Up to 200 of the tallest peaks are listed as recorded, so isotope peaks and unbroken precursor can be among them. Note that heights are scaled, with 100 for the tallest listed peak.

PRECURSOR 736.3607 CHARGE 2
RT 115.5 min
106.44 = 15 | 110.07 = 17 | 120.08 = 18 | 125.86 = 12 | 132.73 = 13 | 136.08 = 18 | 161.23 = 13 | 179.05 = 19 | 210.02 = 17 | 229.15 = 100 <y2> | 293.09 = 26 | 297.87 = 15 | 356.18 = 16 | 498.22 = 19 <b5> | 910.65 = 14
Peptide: DPDGIILEMMQPL
Assignment confidence: 60%

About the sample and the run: Sample details: organism: human gut metagenome; material: feces; clinical group: healthy; extract: protein fraction from sequential DNA/RNA/protein extraction, in-gel tryptic digest. The proteins underwent trypsin digestion. Data acquired on Q Exactive HF.